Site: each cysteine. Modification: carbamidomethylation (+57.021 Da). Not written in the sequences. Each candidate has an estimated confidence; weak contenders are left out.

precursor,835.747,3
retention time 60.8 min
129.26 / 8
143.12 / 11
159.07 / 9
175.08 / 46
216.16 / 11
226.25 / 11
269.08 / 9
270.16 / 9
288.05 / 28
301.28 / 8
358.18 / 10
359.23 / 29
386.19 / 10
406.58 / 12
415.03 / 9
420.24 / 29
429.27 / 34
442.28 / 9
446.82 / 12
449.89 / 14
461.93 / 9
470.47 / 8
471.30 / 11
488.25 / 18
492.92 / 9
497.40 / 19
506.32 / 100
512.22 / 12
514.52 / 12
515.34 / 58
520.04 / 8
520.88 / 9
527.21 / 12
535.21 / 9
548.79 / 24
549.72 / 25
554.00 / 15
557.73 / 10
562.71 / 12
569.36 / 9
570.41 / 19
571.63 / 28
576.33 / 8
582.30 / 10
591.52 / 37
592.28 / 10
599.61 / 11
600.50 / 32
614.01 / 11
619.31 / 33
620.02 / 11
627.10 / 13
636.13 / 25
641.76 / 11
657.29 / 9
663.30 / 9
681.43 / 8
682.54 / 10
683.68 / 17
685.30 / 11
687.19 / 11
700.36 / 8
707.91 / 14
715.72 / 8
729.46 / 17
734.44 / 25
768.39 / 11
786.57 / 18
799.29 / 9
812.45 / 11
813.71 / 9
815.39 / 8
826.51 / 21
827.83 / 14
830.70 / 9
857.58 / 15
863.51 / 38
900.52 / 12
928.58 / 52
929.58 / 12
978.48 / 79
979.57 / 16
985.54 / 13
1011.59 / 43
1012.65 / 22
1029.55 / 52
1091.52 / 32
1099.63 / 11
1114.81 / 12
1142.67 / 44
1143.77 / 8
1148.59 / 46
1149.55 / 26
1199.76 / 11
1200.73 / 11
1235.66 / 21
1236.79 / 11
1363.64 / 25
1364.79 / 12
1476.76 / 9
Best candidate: IREATSAGAATIGASGLDEDMEAIR
Probability: 99%
Mods: none
Chemical formula: C102H173N31O40S
Intensity explained: 56%
Measured neutral mass: 2504.219 Da
Residues the ladder does not order: I1-A7, A23-I24
Identified fragments: y1 (175.08); b2 or y2-H2O (270.16); y5-H2O²⁺ (301.28); y3 (359.23); b9²⁺ (429.27); a4 (442.28); y4-NH3 (471.30); y4 (488.25); b11²⁺ (515.34); b13-H2O²⁺ (591.52); b13²⁺ (600.50); y5 (619.31); b14²⁺ (636.13); y13²⁺ (682.54); b16²⁺ (707.91); b7 (729.46); y6 (734.44); b8 (786.57); b9 (857.58); y7 (863.51); a10 (900.52); b10 (928.58); b10 13C (929.58); y8 (978.48); y8 13C (979.57); b11-H2O (1011.59); b11-H2O 13C (1012.65); b11 (1029.55); y9 (1091.52); b12 (1142.67); b12 13C (1143.77); y10 (1148.59); y10 13C (1149.55); b13 (1199.76); b13 13C (1200.73); y11 (1235.66); y11 13C (1236.79); y13 (1363.64); y13 13C (1364.79); y14 (1476.76)

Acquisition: The biological material was derived from Methylorubrum extorquens PA1. Recorded for this sample: strain: PA1; material: bacterial cells. The enzyme used for digestion was trypsin. The mass spectrometer used was Orbitrap Fusion, with HCD as the fragmentation method. Fragment m/z values are accurate only to about 0.5.